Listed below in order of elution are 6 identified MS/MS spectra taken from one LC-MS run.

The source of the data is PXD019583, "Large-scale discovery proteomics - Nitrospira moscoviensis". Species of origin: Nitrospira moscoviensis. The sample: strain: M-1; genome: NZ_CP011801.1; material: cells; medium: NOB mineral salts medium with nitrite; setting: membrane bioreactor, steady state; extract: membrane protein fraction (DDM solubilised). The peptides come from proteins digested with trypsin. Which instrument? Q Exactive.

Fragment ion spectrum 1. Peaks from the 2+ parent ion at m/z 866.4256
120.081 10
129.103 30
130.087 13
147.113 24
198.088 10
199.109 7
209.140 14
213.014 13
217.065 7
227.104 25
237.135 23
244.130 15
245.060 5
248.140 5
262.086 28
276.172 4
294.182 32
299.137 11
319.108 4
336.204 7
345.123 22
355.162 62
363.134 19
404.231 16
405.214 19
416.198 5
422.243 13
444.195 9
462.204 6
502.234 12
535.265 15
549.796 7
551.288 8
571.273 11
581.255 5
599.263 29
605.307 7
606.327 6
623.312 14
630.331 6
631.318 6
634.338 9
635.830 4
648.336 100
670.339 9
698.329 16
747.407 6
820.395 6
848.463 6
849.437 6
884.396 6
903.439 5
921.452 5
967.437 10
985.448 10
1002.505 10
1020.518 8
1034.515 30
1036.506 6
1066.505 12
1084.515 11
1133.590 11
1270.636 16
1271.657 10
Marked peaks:
ion	m/z
imm(F)	120.08
y1-H2O	129.10
y1-NH3	130.09
y1	147.11
b2-CH4SO	198.09
int. PE-CO	199.11
int. VH-CO	209.14
int. PE	227.10
int. VH	237.14
b2-NH3	245.06
b2	262.09
y2-H2O	276.17
y2	294.18
b3-CH4SO	299.14
int. VHV	336.20
b3-H2O	345.12
int. PEQ	355.16
b3	363.13
y3-H2O	404.23
y3-NH3	405.21
y3	422.24
b4-H2O	444.20
b4	462.20
int. PEQF	502.23
b5-CH4SO	535.27
y4	551.29
b5-H2O	581.26
b5	599.26
y5-H2O	630.33
y5-NH3	631.32
y11 2+	635.83
y5	648.34
a6	670.34
b6	698.33
y6	747.41
b8-CH4SO	820.40
y7	848.46
b8	884.40
b9-CH4SO	921.45
b9-H2O	967.44
b9	985.45
b10-CH4SO	1020.52
y9	1034.52
b10-H2O	1066.51
b10	1084.52
y10	1133.59
y11	1270.64
Ranking: {"M[+15.9949]NTVHVGETVPEQFK": "99%"}
Calculated monoisotopic mass: 1730.8298 Da; Matched intensity: 84%; Bond coverage: 12 of 14; Order not fixed by the main ion series: M1-N2, G7-E8

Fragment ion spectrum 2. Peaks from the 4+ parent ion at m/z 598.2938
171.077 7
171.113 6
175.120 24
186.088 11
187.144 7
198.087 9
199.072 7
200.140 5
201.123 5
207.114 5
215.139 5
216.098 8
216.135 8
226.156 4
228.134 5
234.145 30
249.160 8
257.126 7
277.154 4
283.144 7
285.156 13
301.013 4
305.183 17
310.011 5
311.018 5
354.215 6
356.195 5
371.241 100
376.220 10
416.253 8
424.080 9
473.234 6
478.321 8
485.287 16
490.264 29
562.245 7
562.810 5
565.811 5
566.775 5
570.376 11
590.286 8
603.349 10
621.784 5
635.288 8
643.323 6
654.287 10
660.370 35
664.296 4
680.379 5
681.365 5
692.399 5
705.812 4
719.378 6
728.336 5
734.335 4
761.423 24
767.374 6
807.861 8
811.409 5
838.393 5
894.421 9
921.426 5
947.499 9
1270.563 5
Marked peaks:
ion	m/z
y2-H2O	216.14
y2	234.15
int. NAA	257.13
b3	285.16
y3	305.18
int. GINA	356.20
y4	376.22
y5-NH3	473.23
y5	490.26
y6	603.35
y7	660.37
y8	761.42
y9	947.50
Ranking: {"GVQSSEGQHRETFWTGINAASK": "90%"}
Calculated monoisotopic mass: 2389.1411 Da; Matched intensity: 31%; Bond coverage: 9 of 21; Order not fixed by the main ion series: G1-Q3, S4-F13, S21-K22

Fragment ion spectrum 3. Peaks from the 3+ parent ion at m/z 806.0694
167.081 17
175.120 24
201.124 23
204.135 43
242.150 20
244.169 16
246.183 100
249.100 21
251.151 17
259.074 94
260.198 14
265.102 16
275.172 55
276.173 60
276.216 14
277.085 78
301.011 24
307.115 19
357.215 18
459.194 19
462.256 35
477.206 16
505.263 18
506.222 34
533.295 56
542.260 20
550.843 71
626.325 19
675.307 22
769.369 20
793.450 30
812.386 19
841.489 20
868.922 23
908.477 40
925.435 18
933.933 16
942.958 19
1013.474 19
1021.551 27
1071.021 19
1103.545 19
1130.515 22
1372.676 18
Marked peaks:
ion	m/z
y2	246.18
b2	276.17
y3-H2O	357.22
y4	462.26
b4	506.22
y5	533.30
y7	793.45
b13 2+	812.39
b14 2+	868.92
y8	908.48
b15-NH3 2+	933.93
y9	1021.55
y18 2+	1071.02
b9	1130.52
Ranking: {"FKDDQPQRDQHLDLFASEVK": "99%"}
Calculated monoisotopic mass: 2415.1819 Da; Matched intensity: 38%; Bond coverage: 10 of 19; Order not fixed by the main ion series: F1-K2, Q5-D9, Q10-H11, S17-E18, V19-K20

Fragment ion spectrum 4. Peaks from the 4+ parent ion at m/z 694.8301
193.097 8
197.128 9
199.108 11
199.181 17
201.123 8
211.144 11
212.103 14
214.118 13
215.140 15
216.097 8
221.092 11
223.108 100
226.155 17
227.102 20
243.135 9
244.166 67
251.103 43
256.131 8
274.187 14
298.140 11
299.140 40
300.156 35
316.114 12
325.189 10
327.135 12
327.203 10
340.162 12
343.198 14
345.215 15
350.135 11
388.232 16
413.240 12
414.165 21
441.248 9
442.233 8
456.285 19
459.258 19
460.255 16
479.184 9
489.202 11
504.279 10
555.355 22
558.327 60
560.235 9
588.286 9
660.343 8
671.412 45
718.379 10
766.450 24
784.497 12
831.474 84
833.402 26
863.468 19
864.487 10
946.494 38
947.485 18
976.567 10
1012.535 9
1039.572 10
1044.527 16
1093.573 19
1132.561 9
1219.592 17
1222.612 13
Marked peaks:
ion	m/z
a2	223.11
y2-H2O	226.16
y2	244.17
b2	251.10
int. GEE	316.11
y3-H2O	327.20
y3	345.22
int. YGE	350.14
b3	414.17
y4-H2O	441.25
y4-NH3	442.23
y4	459.26
y5	558.33
y6	671.41
y7	784.50
Ranking: {"SYYYGEEVGYWNHGDTALIVNTPK": "90%"}
Calculated monoisotopic mass: 2775.2817 Da; Matched intensity: 36%; Bond coverage: 8 of 23; Order not fixed by the main ion series: S1-Y2, Y4-A17, P23-K24

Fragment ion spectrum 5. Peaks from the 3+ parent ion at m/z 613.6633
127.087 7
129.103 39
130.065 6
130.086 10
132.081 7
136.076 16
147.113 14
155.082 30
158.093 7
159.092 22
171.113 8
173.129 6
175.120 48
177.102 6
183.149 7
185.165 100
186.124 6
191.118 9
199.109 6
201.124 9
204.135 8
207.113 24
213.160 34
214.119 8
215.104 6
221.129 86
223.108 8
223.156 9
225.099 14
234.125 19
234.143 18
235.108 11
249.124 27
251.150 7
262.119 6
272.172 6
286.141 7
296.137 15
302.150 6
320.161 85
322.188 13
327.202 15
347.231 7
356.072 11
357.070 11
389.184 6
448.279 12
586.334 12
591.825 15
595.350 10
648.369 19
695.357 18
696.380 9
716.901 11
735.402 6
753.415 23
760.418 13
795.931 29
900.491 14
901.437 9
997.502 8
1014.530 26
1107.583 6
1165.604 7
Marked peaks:
ion	m/z
y1-NH3	158.09
y1	175.12
a2	221.13
b2	249.12
int. ASH	296.14
b3-H2O	302.15
b3	320.16
int. HIA	322.19
b4-H2O	389.18
y9 2+	591.83
y10 2+	648.37
y5	695.36
y11 2+	716.90
y12 2+	760.42
y13 2+	795.93
y9-NH3	1165.60
Ranking: {"TFASHIAFLRPFFER": "99%"}
Calculated monoisotopic mass: 1837.9628 Da; Matched intensity: 38%; Bond coverage: 7 of 14; Order not fixed by the main ion series: T1-F2, A7-R10, P11-E14

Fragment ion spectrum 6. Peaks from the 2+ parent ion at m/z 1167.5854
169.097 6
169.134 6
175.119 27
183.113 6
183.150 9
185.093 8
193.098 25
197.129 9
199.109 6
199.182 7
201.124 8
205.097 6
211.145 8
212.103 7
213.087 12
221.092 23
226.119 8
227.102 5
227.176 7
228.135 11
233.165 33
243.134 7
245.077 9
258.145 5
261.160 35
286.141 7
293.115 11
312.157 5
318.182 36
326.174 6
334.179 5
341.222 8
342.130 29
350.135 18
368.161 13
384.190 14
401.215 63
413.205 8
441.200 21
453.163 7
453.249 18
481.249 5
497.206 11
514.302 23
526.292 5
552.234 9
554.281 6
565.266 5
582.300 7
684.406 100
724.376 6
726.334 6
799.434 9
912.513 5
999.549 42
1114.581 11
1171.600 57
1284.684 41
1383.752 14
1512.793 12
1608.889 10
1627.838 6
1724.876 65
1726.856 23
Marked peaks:
ion	m/z
y1	175.12
int. SI-H2O	183.11
int. LP-CO	183.15
int. PD-CO	185.09
int. GY-CO	193.10
int. EP-CO	199.11
int. LL-CO	199.18
int. SI	201.12
int. FG	205.10
int. LP	211.15
int. PD	213.09
int. GY	221.09
int. EP	227.10
int. LL	227.18
a2	233.17
int. DE	245.08
b2	261.16
int. LGD	286.14
int. YE	293.12
b3	318.18
int. EPD	342.13
int. GYE	350.14
int. FGY	368.16
y3-NH3	384.19
y3	401.22
int. PDEV	441.20
a4	453.25
b4	481.25
int. FGYE	497.21
y4	514.30
int. PDEVL	554.28
y6	684.41
y7	799.43
y8	912.51
y9	999.55
y10	1114.58
y11	1171.60
y12	1284.68
y13	1383.75
y14	1512.79
y16	1724.88
Ranking: {"LFGYEPDEVLGDSIDGLLPER": "99%"}
Calculated monoisotopic mass: 2333.1427 Da; Matched intensity: 83%; Bond coverage: 16 of 20; Order not fixed by the main ion series: L1-F2, P6-D7, G16-L17, P19-E20